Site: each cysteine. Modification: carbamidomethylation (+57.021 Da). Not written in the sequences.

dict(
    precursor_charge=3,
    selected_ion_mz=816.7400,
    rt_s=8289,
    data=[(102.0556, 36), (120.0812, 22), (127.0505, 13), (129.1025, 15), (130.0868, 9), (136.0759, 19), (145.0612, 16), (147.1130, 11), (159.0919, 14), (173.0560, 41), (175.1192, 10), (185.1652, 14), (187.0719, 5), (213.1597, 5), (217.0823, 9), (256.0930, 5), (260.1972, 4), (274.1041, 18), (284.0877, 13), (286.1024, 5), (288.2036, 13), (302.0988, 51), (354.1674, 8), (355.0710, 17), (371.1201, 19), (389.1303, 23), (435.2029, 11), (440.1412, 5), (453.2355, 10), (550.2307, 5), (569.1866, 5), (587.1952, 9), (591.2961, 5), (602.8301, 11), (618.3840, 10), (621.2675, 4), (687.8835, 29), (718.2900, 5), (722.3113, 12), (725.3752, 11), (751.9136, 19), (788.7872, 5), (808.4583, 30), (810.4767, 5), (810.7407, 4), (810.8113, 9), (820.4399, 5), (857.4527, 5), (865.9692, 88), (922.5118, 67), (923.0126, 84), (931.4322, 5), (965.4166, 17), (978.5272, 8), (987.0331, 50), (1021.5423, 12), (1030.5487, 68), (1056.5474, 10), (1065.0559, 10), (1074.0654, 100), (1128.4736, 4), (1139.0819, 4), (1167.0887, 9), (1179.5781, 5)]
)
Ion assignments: 147.1130 is y1 | 260.1972 is y2 | 618.3840 is y6 | 820.4399 is y8 | 602.8301 is y11^2 | 687.8835 is y13^2 | 751.9136 is y14^2 | 808.4583 is y15^2 | 865.9692 is y16^2 | 922.5118 is y17^2 | 987.0331 is y18^2 | 1030.5487 is y19^2 | 1074.0654 is y20^2 | 1167.0887 is y22^2 | 173.0560 is b2 | 302.0988 is b3 | 389.1303 is b4 | 718.2900 is b7 | 129.1025 is y1-H2O | 130.0868 is y1-NH3 | 857.4527 is y16-NH3^2 | 978.5272 is y18-NH3^2 | 1021.5423 is y19-H2O^2 | 1065.0559 is y20-H2O^2 | 284.0877 is b3-H2O | 371.1201 is b4-H2O | 587.1952 is b6-H2O | 145.0612 is a2 | 274.1041 is a3 | 810.7407 is precursor-H2O^3 | 187.0719 is int(GE) | 217.0823 is int(ES) | 102.0556 is Imm-E | 923.0126 is y17^2 isotope
Putative peptide: N(+0.98)GESSELDLQGIRIDSDISGTLK (confidence 0.99)
Modifications: deamidation on N1 | Elemental formula: C101H170N28O42 | Calculated monoisotopic mass: 2447.2027 Da | Precursor error: -1.9 ppm | Matched intensity: 76% | Bonds covered: 15 of 22 | Protein's organism: Homo sapiens

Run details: Taxon: Homo sapiens. Recorded for this sample: strain: K562; material: cytoplasmic fraction; extract: total protein; method: nanoLC-MS/MS Q Exactive Plus, data-dependent. Proteins were digested with trypsin. Which fragmentation method? HCD.